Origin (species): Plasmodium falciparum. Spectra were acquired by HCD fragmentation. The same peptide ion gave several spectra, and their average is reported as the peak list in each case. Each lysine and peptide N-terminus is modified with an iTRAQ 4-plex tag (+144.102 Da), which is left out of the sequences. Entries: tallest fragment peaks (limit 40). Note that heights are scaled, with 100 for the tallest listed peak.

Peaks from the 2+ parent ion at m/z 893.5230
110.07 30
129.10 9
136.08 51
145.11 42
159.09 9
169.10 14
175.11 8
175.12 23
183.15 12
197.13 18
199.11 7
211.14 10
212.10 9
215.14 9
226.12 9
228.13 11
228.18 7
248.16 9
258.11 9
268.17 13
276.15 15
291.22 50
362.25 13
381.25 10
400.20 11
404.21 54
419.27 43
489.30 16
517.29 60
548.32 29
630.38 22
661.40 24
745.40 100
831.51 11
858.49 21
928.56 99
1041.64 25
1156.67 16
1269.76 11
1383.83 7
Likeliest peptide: MQLLDLPGIIEGAK
P(correct): 0.99
Elemental formula: C75[13C]6H140N18[15N]2O22S
Monoisotopic mass: 1785.0314 Da
Order not fixed by the main ion series: G8-I9
Assignments:
110.07 30 ?
129.10 9 ?
136.08 51 ?
145.11 42 intact tag
159.09 9 ?
169.10 14 ?
175.11 8 ?
175.12 23 ?
183.15 12 internal LP-CO
197.13 18 ?
199.11 7 ?
211.14 10 internal LP
212.10 9 ?
215.14 9 ?
226.12 9 ?
228.13 11 ?
228.18 7 ?
248.16 9 a1+
258.11 9 internal EGA
268.17 13 internal LPG
276.15 15 b1+
291.22 50 y1+
362.25 13 y2+
381.25 10 internal LPGI
400.20 11 ?
404.21 54 b2+
419.27 43 y3+
489.30 16 a3+
517.29 60 b3+
548.32 29 y4+
630.38 22 b4+
661.40 24 y5+
745.40 100 b5+
831.51 11 y7+
858.49 21 b6+
928.56 99 y8+
1041.64 25 y9+
1156.67 16 y10+
1269.76 11 y11+
1383.83 7 ?